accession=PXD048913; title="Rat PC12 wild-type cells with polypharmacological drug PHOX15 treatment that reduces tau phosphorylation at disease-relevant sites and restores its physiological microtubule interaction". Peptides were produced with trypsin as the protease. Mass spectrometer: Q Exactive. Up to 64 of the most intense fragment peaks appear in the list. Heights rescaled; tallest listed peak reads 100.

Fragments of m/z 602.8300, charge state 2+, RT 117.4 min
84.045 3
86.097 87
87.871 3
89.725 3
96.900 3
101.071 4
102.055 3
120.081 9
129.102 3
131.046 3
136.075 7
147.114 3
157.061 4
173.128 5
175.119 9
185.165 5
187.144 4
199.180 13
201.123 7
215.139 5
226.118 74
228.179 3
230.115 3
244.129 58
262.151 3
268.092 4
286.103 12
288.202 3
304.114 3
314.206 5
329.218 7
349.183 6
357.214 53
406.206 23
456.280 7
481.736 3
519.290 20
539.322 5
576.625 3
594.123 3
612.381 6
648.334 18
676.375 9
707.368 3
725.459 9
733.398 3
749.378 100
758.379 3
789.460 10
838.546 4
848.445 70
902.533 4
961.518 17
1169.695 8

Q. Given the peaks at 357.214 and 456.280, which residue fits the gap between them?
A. Subtraction gives 99.066, which matches the residue mass of valine (V) (99.068).

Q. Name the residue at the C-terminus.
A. Arginine (R)

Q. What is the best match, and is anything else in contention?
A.
1) [Carbamyl]-SLLVTELGSSR | fairly high

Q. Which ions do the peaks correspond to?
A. 175.12: y1; 262.15: y2; 349.18: y3; 406.21: y4; 519.29: y5; 648.33: y6; 749.38: y7; 848.45: y8; 961.52: y9; 131.05: b1; 244.13: b2; 357.21: b3; 456.28: b4; 226.12: b2-H2O; 539.32: b5-H2O; 329.22: a3; 173.13: internal VT-CO; 201.12: internal VT; 314.21: internal LVT; 84.05: imm E-H2O; 86.10: imm L/I; 102.06: imm E

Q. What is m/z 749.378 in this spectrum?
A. You are looking at y7 at m/z 749.378, which corresponds to the last 7 residues (TELGSSR), charge 1+.

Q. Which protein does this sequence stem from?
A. Inositol monophosphatase 1 (Impa1, P97697), residues 157 to 167.